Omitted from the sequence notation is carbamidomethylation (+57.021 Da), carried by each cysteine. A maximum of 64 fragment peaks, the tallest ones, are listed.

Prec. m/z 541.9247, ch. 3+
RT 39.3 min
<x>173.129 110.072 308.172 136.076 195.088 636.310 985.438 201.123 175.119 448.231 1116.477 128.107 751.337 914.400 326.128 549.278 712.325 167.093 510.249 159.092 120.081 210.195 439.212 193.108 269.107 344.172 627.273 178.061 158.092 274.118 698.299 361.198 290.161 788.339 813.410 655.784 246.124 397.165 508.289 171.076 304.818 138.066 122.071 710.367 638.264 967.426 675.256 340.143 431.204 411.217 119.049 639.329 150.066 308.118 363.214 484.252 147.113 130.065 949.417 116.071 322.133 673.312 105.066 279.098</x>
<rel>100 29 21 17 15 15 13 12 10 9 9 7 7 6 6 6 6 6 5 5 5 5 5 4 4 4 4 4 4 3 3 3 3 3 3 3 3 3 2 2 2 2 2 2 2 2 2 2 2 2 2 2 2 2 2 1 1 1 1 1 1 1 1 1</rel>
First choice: SIIGHMAYDSTSWR [near certain, 99%]
Modified residues: none
Monoisotopic mass: 1622.7511 Da
Error: +0.7 ppm
Bonds covered: 12 of 13
From protein: Uncharacterized zinc-type alcohol dehydrogenase-like protein YdjL (ydjL, P77539)
Location: 296-309
Residues the ladder does not order: S1-I2
Fragment ions: immonium H (110.072); immonium Y (136.076); y1-NH3 (158.092); immonium W (159.092); GH-CO internal (167.093); a2 (173.129); y1 (175.119); GH internal (195.088); b2 (201.123); SW-CO internal (246.124); HM internal (269.107); SW internal (274.118); YD internal (279.098); IGH internal (308.172); GHM internal (326.128); HMA internal (340.143); y2-NH3 (344.172); y2 (361.198); GHMA internal (397.165); y3-NH3 (431.204); IGHM internal (439.212); y3 (448.231); b5 (508.289); y4 (549.278); y10++ (627.273); y5 (636.310); b6 (639.329); y11++ (655.784); b7 (710.367); y12++ (712.325); y6 (751.337); y7 (914.400); y8-H2O (967.426); y8 (985.438); y9 (1116.477)

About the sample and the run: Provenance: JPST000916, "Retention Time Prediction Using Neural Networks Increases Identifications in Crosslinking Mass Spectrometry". Sample species: Escherichia coli. Experimental condition: strain: K-12 BW25113; material: cell lysate (soluble high molecular weight proteome); treatment: crosslinked with disuccinimidyl suberate; extract: SEC fractions pooled, SCX and hSAX fractionation; fraction: SCX 18, hSAX 10. Digestion enzyme: trypsin. Acquisition was done on Q Exactive.